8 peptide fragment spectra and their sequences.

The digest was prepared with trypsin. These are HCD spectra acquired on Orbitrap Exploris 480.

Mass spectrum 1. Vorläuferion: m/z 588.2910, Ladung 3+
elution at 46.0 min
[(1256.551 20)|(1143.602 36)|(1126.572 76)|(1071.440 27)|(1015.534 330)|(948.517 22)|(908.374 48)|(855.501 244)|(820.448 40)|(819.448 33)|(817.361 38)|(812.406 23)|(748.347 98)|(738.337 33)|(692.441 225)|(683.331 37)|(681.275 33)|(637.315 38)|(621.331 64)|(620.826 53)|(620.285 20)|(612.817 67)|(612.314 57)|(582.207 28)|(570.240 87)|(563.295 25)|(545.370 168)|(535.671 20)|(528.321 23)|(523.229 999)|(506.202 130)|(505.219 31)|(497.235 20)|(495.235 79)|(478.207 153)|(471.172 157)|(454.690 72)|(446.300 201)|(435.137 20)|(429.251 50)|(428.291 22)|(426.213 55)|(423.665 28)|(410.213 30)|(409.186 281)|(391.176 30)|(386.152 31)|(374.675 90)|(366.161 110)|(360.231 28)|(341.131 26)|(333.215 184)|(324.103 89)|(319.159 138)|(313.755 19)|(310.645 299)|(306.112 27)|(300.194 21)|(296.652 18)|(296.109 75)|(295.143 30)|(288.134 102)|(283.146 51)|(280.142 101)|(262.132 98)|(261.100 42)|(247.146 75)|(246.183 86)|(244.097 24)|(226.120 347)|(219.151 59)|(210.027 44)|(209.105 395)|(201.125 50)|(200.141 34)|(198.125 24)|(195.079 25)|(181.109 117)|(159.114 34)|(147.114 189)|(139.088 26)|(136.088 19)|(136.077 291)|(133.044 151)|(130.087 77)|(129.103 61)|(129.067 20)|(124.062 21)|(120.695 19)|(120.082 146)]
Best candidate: HAAENPQC(cam)YFVLSVK (secure)
Labelled peaks: 120.082: imm(F); 129.103: y1-H2O+; 130.087: y1-NH3+; 133.044: imm(C(cam)); 136.077: imm(Y); 147.114: y1+; 181.109: a2+; 198.125: internal-PQ-CO; 201.125: internal-LS; 209.105: b2+; 219.151: internal-FV-CO; 226.120: internal-PQ; 244.097: internal-EN; 246.183: y2+; 247.146: internal-FV; 262.132: b3-H2O+; 280.142: b3+; 296.109: internal-C(cam)Y-CO; 300.194: internal-VLS; 310.645: b6++; 324.103: internal-C(cam)Y; 333.215: y3+; 360.231: internal-FVL; 366.161: b7-NH3++; 374.675: b7++; 386.152: internal-PQC(cam); 391.176: b4-H2O+; 409.186: b4+; 410.213: internal-YFV; 428.291: y4-H2O+; 446.300: y4+; 454.690: b8++; 471.172: internal-C(cam)YF; 495.235: a5+; 505.219: b5-H2O+; 506.202: b5-NH3+; 523.229: b5+; 545.370: y5+; 563.295: y9-H2O++; 570.240: internal-C(cam)YFV; 612.314: y10-NH3++; 612.817: y10-NH3++ iso1; 620.285: b6+; 620.826: y10++; 621.331: y10++ iso1; 692.441: y6+; 748.347: b7+; 855.501: y7+; 908.374: b8+; 1015.534: y8+; 1071.440: b9+; 1126.572: y9-NH3+; 1143.602: y9+

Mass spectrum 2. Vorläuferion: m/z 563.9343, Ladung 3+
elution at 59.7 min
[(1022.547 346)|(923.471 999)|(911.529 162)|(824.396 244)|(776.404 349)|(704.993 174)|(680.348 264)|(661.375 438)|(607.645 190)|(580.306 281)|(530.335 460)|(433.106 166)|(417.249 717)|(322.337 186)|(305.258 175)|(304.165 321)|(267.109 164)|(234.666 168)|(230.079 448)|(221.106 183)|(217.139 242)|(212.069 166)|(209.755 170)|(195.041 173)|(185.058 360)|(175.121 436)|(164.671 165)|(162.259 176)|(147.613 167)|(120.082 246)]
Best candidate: DNTAEHVFDMLIER (secure)
Labelled peaks: 120.082: imm(F); 175.121: y1+; 212.069: b2-H2O+; 230.079: b2+; 267.109: internal-EH; 304.165: y2+; 417.249: y3+; 530.335: y4+; 580.306: y9++; 661.375: y5+; 680.348: y11++; 776.404: y6+; 923.471: y7+; 1022.547: y8+

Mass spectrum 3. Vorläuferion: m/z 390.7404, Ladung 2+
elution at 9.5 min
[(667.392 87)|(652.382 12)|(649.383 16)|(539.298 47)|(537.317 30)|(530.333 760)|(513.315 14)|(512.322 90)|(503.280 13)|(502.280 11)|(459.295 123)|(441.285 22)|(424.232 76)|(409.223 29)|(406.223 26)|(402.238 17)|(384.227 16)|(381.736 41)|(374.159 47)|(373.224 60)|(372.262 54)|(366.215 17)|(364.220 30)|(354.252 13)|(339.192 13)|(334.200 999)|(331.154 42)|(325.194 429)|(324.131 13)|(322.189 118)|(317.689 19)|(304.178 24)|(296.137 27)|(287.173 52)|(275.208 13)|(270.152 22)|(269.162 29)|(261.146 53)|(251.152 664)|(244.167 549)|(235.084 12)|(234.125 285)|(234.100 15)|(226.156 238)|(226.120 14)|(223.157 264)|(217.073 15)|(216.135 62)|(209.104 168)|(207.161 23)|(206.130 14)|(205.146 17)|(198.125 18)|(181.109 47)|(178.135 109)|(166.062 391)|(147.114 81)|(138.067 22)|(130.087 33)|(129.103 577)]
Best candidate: LHASKPK (secure)
Labelled peaks: 129.103: y1-H2O+; 130.087: y1-NH3+; 147.114: y1+; 181.109: internal-HA-CO; 198.125: internal-SK-H2O; 209.104: internal-HA; 216.135: internal-SK; 223.157: a2+; 226.156: y2-H2O+; 244.167: y2+; 251.152: b2+; 269.162: b5++; 287.173: internal-ASK; 296.137: internal-HAS; 304.178: b3-H2O+; 317.689: b6++; 322.189: b3+; 325.194: y6-H2O++; 334.200: y6++; 354.252: y3-H2O+; 372.262: y3+; 381.736: p-H2O++; 384.227: internal-ASKP; 409.223: b4+; 424.232: internal-HASK; 441.285: y4-H2O+; 459.295: y4+; 512.322: y5-H2O+; 530.333: y5+; 537.317: b5+; 649.383: y6-H2O+; 667.392: y6+

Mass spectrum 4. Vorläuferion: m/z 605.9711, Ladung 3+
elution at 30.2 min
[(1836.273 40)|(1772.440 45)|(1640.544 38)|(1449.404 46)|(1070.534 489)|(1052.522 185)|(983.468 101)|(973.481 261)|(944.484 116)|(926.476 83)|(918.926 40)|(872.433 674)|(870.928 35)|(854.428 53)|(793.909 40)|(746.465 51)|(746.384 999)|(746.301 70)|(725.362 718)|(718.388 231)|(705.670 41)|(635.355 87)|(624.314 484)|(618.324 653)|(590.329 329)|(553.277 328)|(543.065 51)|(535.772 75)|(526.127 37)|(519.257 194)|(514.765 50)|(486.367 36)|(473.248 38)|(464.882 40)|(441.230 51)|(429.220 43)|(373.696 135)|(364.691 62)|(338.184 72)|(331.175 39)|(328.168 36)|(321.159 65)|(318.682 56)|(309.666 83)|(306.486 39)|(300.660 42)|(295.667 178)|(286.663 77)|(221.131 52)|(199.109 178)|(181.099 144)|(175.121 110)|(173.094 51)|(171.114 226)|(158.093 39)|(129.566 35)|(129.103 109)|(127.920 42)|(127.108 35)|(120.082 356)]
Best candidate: SSRTSVQPTFTASQYR (secure)
Labelled peaks: 120.082: imm(F); 158.093: y1-NH3+; 171.114: internal-PT-CO; 173.094: internal-TA; 175.121: y1+; 181.099: internal-PT-H2O; 199.109: internal-PT; 300.660: b6-H2O++; 309.666: b6++; 321.159: y2-NH3+; 331.175: b3+; 338.184: y2+; 364.691: b7-H2O++; 373.696: b7++; 519.257: b5+; 535.772: y9++; 553.277: y4+; 590.329: a6+; 618.324: b6+; 624.314: y5+; 718.388: a7+; 725.362: y6+; 746.384: b7+; 854.428: y7-H2O+; 872.433: y7+; 926.476: b9-H2O+; 944.484: b9+; 973.481: y8+; 1052.522: y9-H2O+; 1070.534: y9+

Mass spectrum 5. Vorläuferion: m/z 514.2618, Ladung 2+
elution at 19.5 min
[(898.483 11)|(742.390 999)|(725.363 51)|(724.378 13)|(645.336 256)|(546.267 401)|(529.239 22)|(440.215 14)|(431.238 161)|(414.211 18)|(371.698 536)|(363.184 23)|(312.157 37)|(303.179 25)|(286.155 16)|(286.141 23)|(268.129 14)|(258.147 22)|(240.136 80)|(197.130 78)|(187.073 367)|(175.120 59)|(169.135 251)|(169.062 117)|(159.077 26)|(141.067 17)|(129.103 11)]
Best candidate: EGVPVDQQR (secure)
Labelled peaks: 159.077: a2+; 169.062: b2-H2O+; 169.135: internal-VP-CO; 175.120: y1+; 187.073: b2+; 197.130: internal-VP; 258.147: a3+; 268.129: b3-H2O+; 286.141: b3+; 286.155: y2-NH3+; 303.179: y2+; 312.157: internal-PVD; 363.184: y6-NH3++; 371.698: y6++; 414.211: y3-NH3+; 431.238: y3+; 440.215: internal-PVDQ; 529.239: y4-NH3+; 546.267: y4+; 645.336: y5+; 724.378: y6-H2O+; 725.363: y6-NH3+; 742.390: y6+; 898.483: y8+

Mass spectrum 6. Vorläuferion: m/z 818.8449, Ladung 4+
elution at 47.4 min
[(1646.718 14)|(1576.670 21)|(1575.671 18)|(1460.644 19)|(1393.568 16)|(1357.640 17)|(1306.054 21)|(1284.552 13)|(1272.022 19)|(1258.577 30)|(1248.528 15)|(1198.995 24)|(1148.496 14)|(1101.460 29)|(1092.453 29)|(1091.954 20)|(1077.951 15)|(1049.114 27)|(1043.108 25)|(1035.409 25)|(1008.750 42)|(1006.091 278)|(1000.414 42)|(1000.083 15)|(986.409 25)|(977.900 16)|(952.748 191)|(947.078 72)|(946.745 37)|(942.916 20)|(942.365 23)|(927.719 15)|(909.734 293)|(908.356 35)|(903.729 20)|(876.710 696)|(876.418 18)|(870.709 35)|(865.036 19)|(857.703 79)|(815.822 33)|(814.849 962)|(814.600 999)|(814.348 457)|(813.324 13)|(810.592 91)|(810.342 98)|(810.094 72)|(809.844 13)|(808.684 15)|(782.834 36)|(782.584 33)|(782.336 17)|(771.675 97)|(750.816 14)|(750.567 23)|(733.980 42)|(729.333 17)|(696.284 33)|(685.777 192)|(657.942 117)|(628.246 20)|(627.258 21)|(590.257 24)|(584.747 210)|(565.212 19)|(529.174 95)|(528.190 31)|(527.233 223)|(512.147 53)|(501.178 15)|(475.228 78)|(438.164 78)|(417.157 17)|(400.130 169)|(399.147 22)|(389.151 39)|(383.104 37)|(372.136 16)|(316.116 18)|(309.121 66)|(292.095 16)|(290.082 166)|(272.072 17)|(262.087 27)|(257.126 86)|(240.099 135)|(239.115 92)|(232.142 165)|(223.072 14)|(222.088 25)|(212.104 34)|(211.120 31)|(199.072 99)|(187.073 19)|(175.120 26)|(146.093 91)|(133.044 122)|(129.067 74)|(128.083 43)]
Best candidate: QQC(cam)EVGEELIDRWGSDSDDC(cam)FRDNEGR (secure)
Labelled peaks: 133.044: imm(C(cam)); 175.120: y1+; 187.073: internal-GE; 232.142: y2+; 239.115: b2-H2O+; 240.099: b2-NH3+; 257.126: b2+; 262.087: internal-C(cam)E-CO; 272.072: internal-C(cam)E-H2O; 290.082: internal-C(cam)E; 316.116: internal-GEE; 389.151: internal-C(cam)EV; 399.147: b3-H2O+; 400.130: b3-NH3+; 417.157: b3+; 475.228: y4+; 527.233: y8++; 528.190: b4-H2O+; 529.174: b4-NH3+; 584.747: y9++; 590.257: y5+; 627.258: b5-H2O+; 628.246: b5-NH3+; 657.942: y16+++; 685.777: y11++; 696.284: y17+++; 733.980: y18+++; 771.675: y19+++; 813.324: b7-H2O+; 814.348: p-H2O++++; 814.600: p-NH3++++; 814.849: p-NH3++++ iso1; 857.703: y21+++; 876.710: y22+++; 908.356: y15++; 909.734: y23+++; 942.365: b8-H2O+; 942.916: b16-H2O++; 952.748: y24+++; 977.900: y16-NH3++; 986.409: y16++; 1006.091: y25+++; 1035.409: y17-NH3++; 1091.954: y18-NH3++; 1092.453: y18-NH3++ iso1; 1101.460: b19-H2O++; 1148.496: y19-NH3++; 1284.552: b11-NH3+; 1306.054: y22-NH3++

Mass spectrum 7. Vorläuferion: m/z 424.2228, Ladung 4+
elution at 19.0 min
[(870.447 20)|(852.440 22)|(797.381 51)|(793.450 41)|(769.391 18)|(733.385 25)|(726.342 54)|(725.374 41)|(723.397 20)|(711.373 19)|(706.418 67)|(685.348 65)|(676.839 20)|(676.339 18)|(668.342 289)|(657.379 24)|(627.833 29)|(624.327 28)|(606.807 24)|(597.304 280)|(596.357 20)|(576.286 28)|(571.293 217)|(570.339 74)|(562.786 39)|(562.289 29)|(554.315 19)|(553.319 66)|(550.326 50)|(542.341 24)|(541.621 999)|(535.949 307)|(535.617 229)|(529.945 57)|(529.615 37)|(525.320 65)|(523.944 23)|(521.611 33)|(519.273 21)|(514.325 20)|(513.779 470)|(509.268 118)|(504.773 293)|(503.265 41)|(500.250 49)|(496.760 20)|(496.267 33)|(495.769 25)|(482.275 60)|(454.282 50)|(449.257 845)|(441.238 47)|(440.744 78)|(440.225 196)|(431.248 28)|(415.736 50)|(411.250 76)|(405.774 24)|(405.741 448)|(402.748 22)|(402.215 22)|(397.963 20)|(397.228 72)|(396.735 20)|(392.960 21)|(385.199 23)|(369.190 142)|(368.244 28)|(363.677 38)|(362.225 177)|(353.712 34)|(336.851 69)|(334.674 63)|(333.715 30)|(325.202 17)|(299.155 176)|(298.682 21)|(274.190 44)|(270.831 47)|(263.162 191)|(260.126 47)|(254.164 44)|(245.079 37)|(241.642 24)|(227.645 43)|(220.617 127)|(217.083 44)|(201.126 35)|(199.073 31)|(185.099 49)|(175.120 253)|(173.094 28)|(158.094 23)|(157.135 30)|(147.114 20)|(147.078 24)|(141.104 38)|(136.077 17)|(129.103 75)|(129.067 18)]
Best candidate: APRDLDESSGVRHVR (secure)
Labelled peaks: 141.104: a2+; 158.094: y1-NH3+; 175.120: y1+; 199.073: internal-ES-H2O; 217.083: internal-ES; 220.617: b4++; 245.079: internal-DE; 254.164: internal-PR; 270.831: y7+++; 274.190: y2+; 325.202: b3+; 333.715: y5++; 334.674: b6++; 353.712: y6-NH3++; 362.225: y6++; 369.190: internal-PRD; 396.735: y7-H2O++; 397.228: y7-NH3++; 405.741: y7++; 411.250: y3+; 440.225: b4+; 440.744: y8-NH3++; 449.257: y8++; 482.275: internal-PRDL; 500.250: internal-RDLD; 504.773: y9-H2O++; 509.268: y13+++; 513.779: y9++; 525.320: a5+; 541.621: y14+++; 550.326: y4-NH3+; 553.319: b5+; 562.289: y10-H2O++; 562.786: y10-H2O++ iso1; 571.293: y10++; 597.304: internal-PRDLD; 627.833: y11++; 668.342: b6+; 676.339: y12-H2O++; 676.839: y12-NH3++; 685.348: y12++; 706.418: y6-NH3+; 726.342: internal-PRDLDE; 769.391: a7+; 793.450: y7-NH3+; 797.381: b7+

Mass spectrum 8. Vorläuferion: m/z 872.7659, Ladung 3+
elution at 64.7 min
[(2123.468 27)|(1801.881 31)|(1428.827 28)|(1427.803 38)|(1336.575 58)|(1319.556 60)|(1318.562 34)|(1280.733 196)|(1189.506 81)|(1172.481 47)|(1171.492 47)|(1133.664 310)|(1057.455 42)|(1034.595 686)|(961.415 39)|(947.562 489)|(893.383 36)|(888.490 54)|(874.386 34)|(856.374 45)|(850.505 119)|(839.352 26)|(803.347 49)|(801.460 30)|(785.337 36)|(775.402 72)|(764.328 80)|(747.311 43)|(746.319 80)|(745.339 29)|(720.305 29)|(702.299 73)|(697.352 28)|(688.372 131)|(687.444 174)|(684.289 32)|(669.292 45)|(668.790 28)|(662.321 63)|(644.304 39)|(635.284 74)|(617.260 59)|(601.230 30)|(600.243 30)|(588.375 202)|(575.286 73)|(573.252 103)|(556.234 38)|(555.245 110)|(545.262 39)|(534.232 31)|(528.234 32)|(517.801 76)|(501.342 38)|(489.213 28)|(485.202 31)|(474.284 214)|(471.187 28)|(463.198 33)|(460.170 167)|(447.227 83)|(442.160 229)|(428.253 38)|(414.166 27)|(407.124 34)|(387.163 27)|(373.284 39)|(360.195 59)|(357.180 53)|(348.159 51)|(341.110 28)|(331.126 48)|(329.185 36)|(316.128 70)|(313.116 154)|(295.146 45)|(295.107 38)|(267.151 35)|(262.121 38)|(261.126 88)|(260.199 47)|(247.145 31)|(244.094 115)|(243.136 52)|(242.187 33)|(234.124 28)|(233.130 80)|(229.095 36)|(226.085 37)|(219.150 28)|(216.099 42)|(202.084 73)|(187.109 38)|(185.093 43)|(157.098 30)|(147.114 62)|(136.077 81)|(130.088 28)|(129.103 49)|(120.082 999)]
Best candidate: ESNEIETASNNFFVSPYVSQILK (secure)
Labelled peaks: 120.082: imm(F); 129.103: y1-H2O+; 130.088: y1-NH3+; 136.077: imm(Y); 147.114: y1+; 157.098: internal-SP-CO; 185.093: internal-SP; 187.109: internal-VS; 202.084: internal-SN; 216.099: internal-SQ; 219.150: internal-FV-CO; 226.085: internal-NE-H2O; 229.095: internal-NN; 233.130: internal-PY-CO; 234.124: internal-NF-CO; 242.187: y2-H2O+; 243.136: internal-EI; 244.094: internal-NE; 247.145: internal-FV; 260.199: y2+; 261.126: internal-PY; 262.121: internal-NF; 267.151: internal-FF-CO; 295.146: internal-FF; 313.116: b3-H2O+; 316.128: internal-SNN; 329.185: internal-SQI; 331.126: b3+; 348.159: internal-SPY; 357.180: internal-NEI; 360.195: internal-PYV; 373.284: y3+; 387.163: internal-ASNN; 428.253: internal-VSQI; 442.160: b4-H2O+; 447.227: internal-VSPY; 460.170: b4+; 463.198: internal-SNNF; 474.284: y8++; 501.342: y4+; 517.801: y9++; 545.262: a5+; 555.245: b5-H2O+; 556.234: b5-NH3+; 573.252: b5+; 575.286: internal-PYVSQ; 588.375: y5+; 684.289: b6-H2O+; 687.444: y6+; 688.372: internal-PYVSQI; 702.299: b6+; 785.337: b7-H2O+; 803.347: b7+; 850.505: y7+; 856.374: b8-H2O+; 874.386: b8+; 947.562: y8+; 961.415: b9+; 1034.595: y9+; 1057.455: b10-H2O+; 1133.664: y10+; 1171.492: b11-H2O+; 1172.481: b11-NH3+; 1189.506: b11+; 1280.733: y11+; 1318.562: b12-H2O+; 1319.556: b12-NH3+; 1336.575: b12+; 1427.803: y12+